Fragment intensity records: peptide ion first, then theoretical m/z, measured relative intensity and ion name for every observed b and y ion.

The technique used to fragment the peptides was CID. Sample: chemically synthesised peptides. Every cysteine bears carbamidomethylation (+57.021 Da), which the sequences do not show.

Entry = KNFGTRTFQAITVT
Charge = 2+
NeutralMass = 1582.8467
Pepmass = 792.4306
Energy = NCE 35
m/z	Abund	Annotation
243.145	22	b2
320.182	54	y3
390.214	34	b3
403.219	15	b7^2
433.266	58	y4
447.235	18	b4
476.754	30	b8^2
504.303	75	y5
518.793	19	y9^2
540.783	179	b9^2
548.283	49	b5
569.317	55	y10^2
576.301	1006	b10^2
632.844	3030	b11^2
671.362	77	y12^2
683.367	3535	b12^2
704.384	170	b6
728.383	69	y13^2
732.902	10000	b13^2
779.430	41	y7
805.432	106	b7
880.477	17	y8
952.500	298	b8
1036.579	66	y9
1080.558	568	b9
1137.626	155	y10
1151.596	402	b10
1194.648	98	y11
1264.680	784	b11
1341.716	156	y12
1365.727	51	b12
1455.759	370	y13
1464.796	7	b13

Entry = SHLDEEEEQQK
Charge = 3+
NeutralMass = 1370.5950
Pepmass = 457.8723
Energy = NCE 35
m/z	Abund	Annotation
147.113	1068	y1
169.595	6	b3^2
202.119	111	y3^2
225.098	813	b2
266.640	974	y4^2
275.171	1332	y2
291.630	776	b5^2
331.161	3174	y5^2
338.182	2318	b3
356.151	9014	b6^2
395.682	1168	y6^2
403.230	4526	y3
420.672	8721	b7^2
453.209	292	b4
485.193	5386	b8^2
517.717	148	y8^2
532.273	10000	y4
549.223	3196	b9^2
574.259	134	y9^2
582.252	4993	b5
613.252	4595	b10^2
642.789	39	y10^2
661.315	6968	y5
711.294	5674	b6
790.358	299	y6
840.337	1559	b7
969.380	137	b8
1097.438	14	b9

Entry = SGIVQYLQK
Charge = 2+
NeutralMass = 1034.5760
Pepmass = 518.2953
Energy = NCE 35
m/z	Abund	Annotation
147.113	50	y1
258.145	4639	b3
275.171	1152	y2
276.163	53	y4^2
340.192	42	y5^2
357.213	2222	b4
388.255	928	y3
389.727	581	y6^2
446.269	2329	y7^2
474.779	184	y8^2
485.272	1466	b5
551.319	3252	y4
648.335	784	b6
679.377	6484	y5
761.419	2009	b7
778.446	10000	y6
889.478	2534	b8
891.530	380	y7
948.551	101	y8

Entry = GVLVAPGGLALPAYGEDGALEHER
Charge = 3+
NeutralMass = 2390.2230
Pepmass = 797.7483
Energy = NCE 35
m/z	Abund	Annotation
270.181	841	b3
304.162	11	y2
342.177	370	y5^2
369.250	838	b4
406.206	121	y7^2
440.287	2815	b5
441.220	1259	y3
528.241	65	y9^2
537.340	261	b6
556.752	23	y10^2
570.263	161	y4
594.361	275	b7
638.284	82	y11^2
651.382	3293	b8
673.802	56	y12^2
683.347	332	y5
722.329	1060	y13^2
754.384	704	y6
764.466	385	b9
778.871	1464	y14^2
811.406	301	y7
835.504	255	b10
870.931	635	y16^2
899.442	1014	y17^2
926.433	219	y8
927.953	405	y18^2
948.588	344	b11
1011.998	10000	y20^2
1044.542	114	b22^2
1045.641	140	b12
1112.497	23	y10
1116.678	22	b13
1118.074	110	y22^2
1275.560	56	y11
1279.741	86	b14
1336.762	9	b15
1346.597	43	y12
1443.650	148	y13
1556.734	14	y14
1580.832	22	b17
1627.771	6	y15

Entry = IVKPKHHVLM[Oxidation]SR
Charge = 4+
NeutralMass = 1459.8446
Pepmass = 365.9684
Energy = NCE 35
m/z	Abund	Annotation
171.131	47	b3^2
175.119	181	y1
189.472	9	b5^3
205.097	27	y3^2
213.160	396	b2
235.159	38	b6^3
253.471	49	y6^3
261.639	242	y4^2
262.151	266	y2
280.845	60	b7^3
283.705	192	b5^2
299.157	420	y7^3
311.173	282	y5^2
313.868	1212	b8^3
341.255	143	b3
351.562	1543	b9^3
374.206	144	y9^3
379.703	404	y6^2
400.574	253	b10^3
409.186	726	y3
416.905	1830	y10^3
420.764	881	b7^2
438.307	337	b4
448.232	548	y7^2
449.927	10000	y11^3
470.298	471	b8^2
512.279	97	y8^2
522.270	864	y4
526.840	83	b9^2
560.806	3220	y9^2
566.402	70	b5
600.358	75	b10^2
621.339	113	y5
624.853	32	y10^2
674.388	2	y11^2
758.398	20	y6
895.457	16	y7
1023.552	2	y8

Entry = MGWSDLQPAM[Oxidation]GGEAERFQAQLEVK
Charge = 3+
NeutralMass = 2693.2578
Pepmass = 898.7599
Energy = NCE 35
m/z	Abund	Annotation
344.205	6	y6^2
375.149	207	b3
375.224	207	y3
408.235	18	y7^2
462.181	136	b4
488.308	51	y4
577.208	332	b5
616.366	81	y5
624.341	70	y10^2
687.404	143	y6
690.292	485	b6
724.381	59	y12^2
781.402	498	y14^2
815.462	103	y7
818.350	1517	b7
854.920	156	y15^2
866.875	408	b16^2
890.438	1025	y16^2
915.403	52	b8
938.965	10000	y17^2
940.409	792	b17^2
962.531	180	y8
986.440	110	b9
1002.994	2515	y18^2
1004.438	1031	b18^2
1039.957	63	b19^2
1059.536	1652	y19^2
1117.050	1256	y20^2
1133.475	21	b10
1160.528	2056	b21^2
1160.566	2056	y21^2
1190.497	53	b11
1247.518	61	b12
1247.674	61	y10
1253.605	170	y22^2
1274.583	135	b23^2
1282.116	102	y23^2
1318.711	24	y11
1376.561	15	b13
1447.598	9	b14
1447.754	9	y12
1561.797	23	y14
1576.641	7	b15
1879.810	3	b17

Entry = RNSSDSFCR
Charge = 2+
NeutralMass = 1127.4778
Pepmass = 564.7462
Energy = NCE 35
m/z	Abund	Annotation
175.119	1738	y1
271.151	111	b2
335.150	463	y2
358.183	718	b3
386.158	176	y6^2
445.215	205	b4
482.218	531	y3
486.696	1327	y8^2
560.242	10000	b5
569.250	2216	y4
647.274	959	b6
684.277	741	y5
771.309	661	y6
794.343	2693	b7
858.341	744	y7
954.373	2383	b8
972.384	3855	y8

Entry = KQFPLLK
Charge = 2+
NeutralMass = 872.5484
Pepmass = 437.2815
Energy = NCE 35
m/z	Abund	Annotation
147.113	1047	y1
235.670	33	y4^2
251.145	29	b4^2
257.161	394	b2
260.197	584	y2
307.687	17	b5^2
364.229	557	b6^2
373.234	307	y6^2
373.281	307	y3
404.229	443	b3
470.334	1750	y4
501.282	66	b4
614.366	933	b5
617.402	5376	y5
727.450	4214	b6
745.461	10000	y6

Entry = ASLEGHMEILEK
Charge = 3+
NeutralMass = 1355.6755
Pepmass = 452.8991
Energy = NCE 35
m/z	Abund	Annotation
147.113	301	y1
159.076	579	b2
195.123	86	y3^2
272.160	183	b3
276.155	58	y2
298.145	104	b6^2
316.187	108	y5^2
363.666	129	b7^2
381.707	1318	y6^2
389.239	285	y3
401.203	500	b4
428.187	341	b8^2
458.225	86	b5
478.747	1809	y8^2
502.324	232	y4
541.271	183	b10^2
543.268	3057	y9^2
595.283	89	b6
599.810	10000	y10^2
605.792	293	b11^2
631.366	130	y5
643.326	2583	y11^2
726.324	65	b7
762.407	121	y6
855.367	26	b8
956.487	34	y8
968.451	12	b9
1081.535	13	b10

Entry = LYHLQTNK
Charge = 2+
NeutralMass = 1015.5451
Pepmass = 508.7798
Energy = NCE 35
m/z	Abund	Annotation
147.113	61	y1
261.156	145	y2
264.152	8	b4^2
277.155	444	b2
302.177	2	y5^2
328.182	25	b5^2
362.203	740	y3
370.706	10000	y6^2
414.214	1775	b3
435.727	28	b7^2
452.238	1589	y7^2
490.262	1077	y4
527.298	510	b4
603.346	2311	y5
655.356	558	b5
740.405	3142	y6
756.404	285	b6
870.447	313	b7
903.468	97	y7

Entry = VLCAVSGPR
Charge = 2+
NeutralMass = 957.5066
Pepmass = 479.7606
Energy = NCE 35
m/z	Abund	Annotation
175.119	694	y1
208.616	13	y4^2
213.160	2112	b2
258.150	506	y5^2
272.172	575	y2
329.193	4812	y3
373.190	2499	b3
373.684	7681	y7^2
416.225	6143	y4
430.226	1617	y8^2
444.228	1722	b4
515.294	2852	y5
543.296	2356	b5
586.331	4263	y6
630.328	2278	b6
687.349	405	b7
746.361	10000	y7
784.402	549	b8
859.445	235	y8

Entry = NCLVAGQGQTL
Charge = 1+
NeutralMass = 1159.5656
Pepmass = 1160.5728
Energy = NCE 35
m/z	Abund	Annotation
361.208	57	y3
388.165	1851	b3
418.230	170	y4
487.233	1974	b4
546.288	1025	y5
558.270	2241	b5
603.310	6582	y6
615.292	846	b6
674.347	9233	y7
743.350	6333	b7
773.415	3391	y8
800.372	2639	b8
886.499	2312	y9
928.431	7476	b9
1029.478	10000	b10
1046.530	1085	y10

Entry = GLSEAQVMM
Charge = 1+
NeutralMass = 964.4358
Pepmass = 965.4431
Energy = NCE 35
m/z	Abund	Annotation
281.099	20	y2
380.167	178	y3
387.187	165	b4
458.225	621	b5
508.226	559	y4
579.263	628	y5
586.283	1614	b6
685.352	10000	b7
708.305	196	y6
795.338	347	y7
816.392	7881	b8